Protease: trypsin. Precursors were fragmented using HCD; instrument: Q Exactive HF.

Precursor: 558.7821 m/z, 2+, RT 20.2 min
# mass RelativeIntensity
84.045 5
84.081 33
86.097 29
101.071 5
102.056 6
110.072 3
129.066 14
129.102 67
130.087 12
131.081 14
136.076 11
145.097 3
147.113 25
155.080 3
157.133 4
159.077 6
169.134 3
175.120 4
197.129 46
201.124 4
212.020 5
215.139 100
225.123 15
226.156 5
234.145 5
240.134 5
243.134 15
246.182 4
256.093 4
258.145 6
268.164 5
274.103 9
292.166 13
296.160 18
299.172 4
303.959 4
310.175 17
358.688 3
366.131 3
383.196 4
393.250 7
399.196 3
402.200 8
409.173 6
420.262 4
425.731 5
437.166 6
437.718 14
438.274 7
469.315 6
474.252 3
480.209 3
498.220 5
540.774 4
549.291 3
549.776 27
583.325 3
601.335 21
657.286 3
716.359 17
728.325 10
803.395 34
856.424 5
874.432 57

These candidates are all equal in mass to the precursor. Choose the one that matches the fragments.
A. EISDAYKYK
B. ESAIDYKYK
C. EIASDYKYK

Answer: C

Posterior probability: 99%
Assigned peaks: {"y1": 147.113, "y2": 310.175, "y3": 438.274, "y4": 601.335, "y5": 716.359, "y5++": 358.688, "y6": 803.395, "y6++": 402.200, "y7": 874.432, "y7++": 437.718, "b2": 243.134, "y1-H2O": 129.102, "y1-NH3": 130.087, "y2-H2O": 292.166, "y3-H2O": 420.262, "y4-H2O": 583.325, "y7-H2O": 856.424, "b2-H2O": 225.123, "b3-H2O": 296.160, "b4-H2O": 383.196, "b5-H2O": 498.220, "a1": 102.056, "a2": 215.139, "p-H2O++": 549.776, "AS-CO internal": 131.081, "AS internal": 159.077, "ASD-H2O internal": 256.093, "ASD internal": 274.103, "SDY internal": 366.131, "ASDY internal": 437.166, "Imm-E-H2O": 84.045, "Imm-K-NH3": 84.081, "Imm-L/I": 86.097, "Imm-Y": 136.076}